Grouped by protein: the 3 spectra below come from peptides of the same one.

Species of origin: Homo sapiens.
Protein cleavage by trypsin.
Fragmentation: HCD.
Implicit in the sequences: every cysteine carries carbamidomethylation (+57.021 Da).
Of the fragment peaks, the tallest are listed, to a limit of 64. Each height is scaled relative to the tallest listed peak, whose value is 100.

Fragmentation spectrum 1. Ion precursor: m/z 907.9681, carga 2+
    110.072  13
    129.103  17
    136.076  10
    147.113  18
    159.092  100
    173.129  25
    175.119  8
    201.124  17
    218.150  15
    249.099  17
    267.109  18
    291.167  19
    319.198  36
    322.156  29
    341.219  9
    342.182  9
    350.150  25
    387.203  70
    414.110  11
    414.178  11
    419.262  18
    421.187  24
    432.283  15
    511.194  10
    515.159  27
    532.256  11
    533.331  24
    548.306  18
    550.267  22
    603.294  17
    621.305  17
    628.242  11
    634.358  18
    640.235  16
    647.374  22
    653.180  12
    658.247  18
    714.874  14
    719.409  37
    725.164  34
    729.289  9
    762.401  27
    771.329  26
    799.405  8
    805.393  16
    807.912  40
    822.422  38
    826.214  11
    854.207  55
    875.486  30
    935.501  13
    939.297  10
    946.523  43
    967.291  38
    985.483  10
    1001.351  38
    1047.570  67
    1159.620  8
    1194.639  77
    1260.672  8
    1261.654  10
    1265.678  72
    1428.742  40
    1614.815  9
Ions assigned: 129.103 = y1-H2O | 136.076 = imm. Y | 147.113 = y1 | 159.092 = imm. W | 173.129 = a2 | 201.124 = b2 | 291.167 = y3 | 322.156 = int WY-CO | 350.150 = int WY | 387.203 = b3 | 419.262 = y4 | 421.187 = int WYA | 532.256 = b4-H2O | 548.306 = y5 | 550.267 = b4 | 603.294 = b5-H2O | 621.305 = b5 | 647.374 = y6 | 714.874 = y13 2+ | 762.401 = y7 | 799.405 = y14-NH3 2+ | 807.912 = y14 2+ | 875.486 = y8 | 946.523 = y9 | 1047.570 = y10 | 1194.639 = y11 | 1265.678 = y12 | 1428.742 = y13 | 1614.815 = y14
First choice: SIWYAFTALDVEKSGK 99%

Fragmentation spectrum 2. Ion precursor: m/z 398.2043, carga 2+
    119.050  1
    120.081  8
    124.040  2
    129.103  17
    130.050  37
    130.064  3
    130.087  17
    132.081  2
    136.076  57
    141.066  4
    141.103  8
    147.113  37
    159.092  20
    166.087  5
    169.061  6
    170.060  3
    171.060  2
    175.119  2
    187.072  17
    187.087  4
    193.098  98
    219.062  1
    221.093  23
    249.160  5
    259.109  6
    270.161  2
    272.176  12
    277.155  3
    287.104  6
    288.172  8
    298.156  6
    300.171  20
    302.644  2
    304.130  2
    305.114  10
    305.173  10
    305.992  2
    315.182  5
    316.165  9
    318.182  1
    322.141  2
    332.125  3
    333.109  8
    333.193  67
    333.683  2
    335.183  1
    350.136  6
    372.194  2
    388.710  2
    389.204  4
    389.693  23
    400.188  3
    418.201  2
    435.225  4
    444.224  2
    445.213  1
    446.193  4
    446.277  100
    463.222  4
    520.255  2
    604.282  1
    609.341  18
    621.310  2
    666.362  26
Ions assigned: 129.103 = y1-H2O | 130.087 = y1-NH3 | 136.076 = imm. Y | 147.113 = y1 | 159.092 = imm. W | 169.061 = b2-H2O | 187.072 = b2 | 193.098 = int GY-CO | 221.093 = int GY | 249.160 = int YL-CO | 272.176 = int LW-CO | 277.155 = int YL | 300.171 = int LW | 305.173 = y4 2+ | 315.182 = y2-H2O | 316.165 = y2-NH3 | 322.141 = a3 | 332.125 = b3-H2O | 333.109 = b3-NH3 | 333.193 = y2 | 333.683 = y5 2+ | 350.136 = b3 | 389.204 = precursor-H2O 2+ | 389.693 = precursor-NH3 2+ | 435.225 = a4 | 445.213 = b4-H2O | 446.193 = b4-NH3 | 446.277 = y3 | 463.222 = b4 | 520.255 = int GYLW | 609.341 = y4 | 666.362 = y5
First choice: Q(deam)GYLWK 99%

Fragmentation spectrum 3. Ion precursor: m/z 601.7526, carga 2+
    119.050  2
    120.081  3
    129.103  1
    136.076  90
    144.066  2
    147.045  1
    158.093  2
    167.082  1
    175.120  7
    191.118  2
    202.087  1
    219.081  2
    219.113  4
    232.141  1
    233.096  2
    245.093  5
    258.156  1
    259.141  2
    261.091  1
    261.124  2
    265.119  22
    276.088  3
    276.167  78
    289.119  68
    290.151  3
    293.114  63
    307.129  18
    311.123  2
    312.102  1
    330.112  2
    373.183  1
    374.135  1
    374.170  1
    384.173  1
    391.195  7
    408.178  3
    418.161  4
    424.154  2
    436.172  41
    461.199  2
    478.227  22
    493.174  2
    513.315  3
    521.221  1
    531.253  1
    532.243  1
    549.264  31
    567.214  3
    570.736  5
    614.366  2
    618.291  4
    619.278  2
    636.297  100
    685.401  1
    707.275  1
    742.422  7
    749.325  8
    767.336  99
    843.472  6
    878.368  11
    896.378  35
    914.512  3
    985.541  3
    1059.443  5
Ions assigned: 136.076 = imm. Y | 144.066 = b1 | 158.093 = y1-NH3 | 175.120 = y1 | 219.081 = int MS | 233.096 = int EM-CO | 258.156 = y2-H2O | 259.141 = y2-NH3 | 261.091 = int EM | 265.119 = int YE-CO | 276.167 = y2 | 289.119 = b2-H2O | 293.114 = int YE | 307.129 = b2 | 373.183 = y3-H2O | 374.170 = y3-NH3 | 384.173 = y7 2+ | 391.195 = y3 | 408.178 = a3 | 418.161 = b3-H2O | 424.154 = int YEM | 436.172 = b3 | 461.199 = y4-NH3 | 478.227 = y4 | 521.221 = y9-H2O 2+ | 531.253 = y5-H2O | 532.243 = y5-NH3 | 549.264 = y5 | 567.214 = b4 | 618.291 = y6-H2O | 636.297 = y6 | 707.275 = b6-H2O | 749.325 = y7-H2O | 767.336 = y7 | 878.368 = y8-H2O | 896.378 = y8 | 1059.443 = y9
First choice: (ac)-TYEMSASDTR 99%

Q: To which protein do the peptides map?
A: Differentially expressed in FDCP 6 homolog (DEF6, Q9H4E7).

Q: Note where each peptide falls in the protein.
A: SIWYAFTALDVEKSGK (10-25), QGYLWK (220-225), TYEMSASDTR (289-298).

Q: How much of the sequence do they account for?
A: In residues: 32 of 631, or 5%.